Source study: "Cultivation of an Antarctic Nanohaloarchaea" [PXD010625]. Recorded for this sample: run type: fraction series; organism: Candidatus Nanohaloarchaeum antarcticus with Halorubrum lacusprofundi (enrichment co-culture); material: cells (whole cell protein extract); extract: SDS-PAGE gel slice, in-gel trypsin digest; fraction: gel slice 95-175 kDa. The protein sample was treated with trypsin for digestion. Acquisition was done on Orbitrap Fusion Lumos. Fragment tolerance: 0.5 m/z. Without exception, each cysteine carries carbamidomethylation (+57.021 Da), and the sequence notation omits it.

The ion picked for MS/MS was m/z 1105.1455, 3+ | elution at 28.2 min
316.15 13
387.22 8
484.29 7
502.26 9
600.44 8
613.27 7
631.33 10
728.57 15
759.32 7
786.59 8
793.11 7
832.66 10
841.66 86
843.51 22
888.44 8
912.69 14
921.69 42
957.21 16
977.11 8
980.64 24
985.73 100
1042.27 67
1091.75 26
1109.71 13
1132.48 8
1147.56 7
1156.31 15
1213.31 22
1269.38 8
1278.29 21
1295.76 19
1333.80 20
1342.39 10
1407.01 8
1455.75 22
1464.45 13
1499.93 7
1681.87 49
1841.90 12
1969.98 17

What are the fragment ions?
316.15  b(3)+
387.22  b(4)+
484.29  b(5)-H2O+
502.26  b(5)+
600.44  y(5)+
613.27  b(6)-H2O+
631.33  b(6)+
728.57  y(13)++
759.32  b(7)+
786.59  y(7)+
793.11  y(14)++
832.66  y(15)-H2O++
841.66  y(15)++
843.51  y(8)+
888.44  b(8)+
912.69  y(16)-H2O++
921.69  y(16)++
957.21  y(17)++
980.64  y(9)+
985.73  y(18)++
1042.27  y(19)++
1091.75  y(20)++
1109.71  y(10)+
1132.48  b(10)+
1156.31  y(21)++
1269.38  y(23)-H2O++
1278.29  y(23)++
1295.76  y(12)+
1342.39  y(24)++
1407.01  y(25)++
1455.75  y(13)+
1464.45  y(26)++
1499.93  y(27)++
1681.87  y(15)+
1841.90  y(16)+
1969.98  y(18)+

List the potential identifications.
ADEADEQEDEVIGACPECGEEHGGELAIKR [0.99]

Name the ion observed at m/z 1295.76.
It is y(12)+ at m/z 1295.76: the last 12 residues (GEEHGGELAIKR), charge 1+.